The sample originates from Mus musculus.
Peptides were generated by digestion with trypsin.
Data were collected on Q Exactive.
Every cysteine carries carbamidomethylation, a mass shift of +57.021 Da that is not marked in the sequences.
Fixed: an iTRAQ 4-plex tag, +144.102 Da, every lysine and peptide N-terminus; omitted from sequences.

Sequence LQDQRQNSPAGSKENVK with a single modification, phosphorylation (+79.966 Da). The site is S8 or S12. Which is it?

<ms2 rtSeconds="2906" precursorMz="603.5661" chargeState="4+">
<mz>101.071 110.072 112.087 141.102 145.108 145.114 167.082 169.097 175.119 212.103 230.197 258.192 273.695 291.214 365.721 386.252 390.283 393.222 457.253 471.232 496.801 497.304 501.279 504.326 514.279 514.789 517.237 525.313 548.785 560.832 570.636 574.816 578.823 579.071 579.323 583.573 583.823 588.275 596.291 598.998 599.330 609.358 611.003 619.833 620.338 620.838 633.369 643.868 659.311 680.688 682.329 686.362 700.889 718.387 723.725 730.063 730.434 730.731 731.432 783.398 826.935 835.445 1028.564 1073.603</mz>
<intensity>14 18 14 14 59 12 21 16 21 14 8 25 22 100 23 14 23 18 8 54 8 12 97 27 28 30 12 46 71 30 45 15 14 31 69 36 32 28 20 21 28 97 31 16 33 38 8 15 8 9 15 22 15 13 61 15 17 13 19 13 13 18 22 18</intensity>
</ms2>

ion(s): y7++ at 525.313, y8++ at 560.832 and y9++ at 609.358 | fits: S8 | does not fit: S12. Site: S8. Peptide: LQDQRQNS(ph)PAGSKENVK.

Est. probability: 99%
Ions assigned:
immonium Q 101.07
immonium R-NH3 112.09
tag ion 145.11
a1+ 230.20
b1+ 258.19
y1+ 291.21
b2+ 386.25
y2+ 390.28
b5++ 393.22
b6++ 457.25
y6++ 496.80
b3+ 501.28
y3+ 504.33
y7++ 525.31
b8-H3PO4++ 548.79
y8++ 560.83
precursor-H3PO4++++ 579.07
precursor-H3PO4++++ M+1 579.32
y9++ 609.36
y4+ 633.37
y10-H3PO4++ 643.87
y11-H3PO4++ 700.89